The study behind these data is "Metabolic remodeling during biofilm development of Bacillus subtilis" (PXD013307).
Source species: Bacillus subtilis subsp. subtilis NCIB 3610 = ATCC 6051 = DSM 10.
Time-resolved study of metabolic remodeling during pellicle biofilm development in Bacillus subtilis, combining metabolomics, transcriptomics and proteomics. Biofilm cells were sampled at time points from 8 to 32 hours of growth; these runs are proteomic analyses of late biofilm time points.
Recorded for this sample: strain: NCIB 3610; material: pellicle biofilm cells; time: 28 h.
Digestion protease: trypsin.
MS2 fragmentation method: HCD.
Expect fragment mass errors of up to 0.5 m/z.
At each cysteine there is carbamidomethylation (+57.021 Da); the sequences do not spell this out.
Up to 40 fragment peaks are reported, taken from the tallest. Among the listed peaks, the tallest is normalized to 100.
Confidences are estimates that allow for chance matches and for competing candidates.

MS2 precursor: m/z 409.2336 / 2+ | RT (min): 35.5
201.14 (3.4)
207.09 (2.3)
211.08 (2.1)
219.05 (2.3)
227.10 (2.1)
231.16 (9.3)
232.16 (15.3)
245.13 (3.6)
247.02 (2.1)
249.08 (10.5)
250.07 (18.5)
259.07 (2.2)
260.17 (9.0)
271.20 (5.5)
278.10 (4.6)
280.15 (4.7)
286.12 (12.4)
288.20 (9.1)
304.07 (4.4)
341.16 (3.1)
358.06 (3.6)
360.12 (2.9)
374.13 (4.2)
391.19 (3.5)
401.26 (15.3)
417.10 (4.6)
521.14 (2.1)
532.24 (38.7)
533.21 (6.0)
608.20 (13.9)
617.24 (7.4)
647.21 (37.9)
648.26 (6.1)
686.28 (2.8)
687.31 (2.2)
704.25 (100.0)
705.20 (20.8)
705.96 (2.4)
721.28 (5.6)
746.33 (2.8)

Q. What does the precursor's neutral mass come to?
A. Subtract 1.00728 from the m/z and multiply the result by 2: 816.453 Da.

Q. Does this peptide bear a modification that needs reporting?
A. None to report.

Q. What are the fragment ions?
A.
288.20: y2
401.26: y3
532.24: y4
647.21: y5
704.25: y6
286.12: b3
417.10: b4
271.20: y2-NH3
686.28: y6-H2O
533.21: y4 iso1
648.26: y5 iso1
705.20: y6 iso1

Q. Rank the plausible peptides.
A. {"LGDMLIR": "90%", "IGDMLIR": "5%"}

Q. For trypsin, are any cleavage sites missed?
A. No.

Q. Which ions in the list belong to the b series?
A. b3 and b4.

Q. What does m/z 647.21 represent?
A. m/z 647.21, ion y5, the last 5 residues (DMLIR), charge 1+.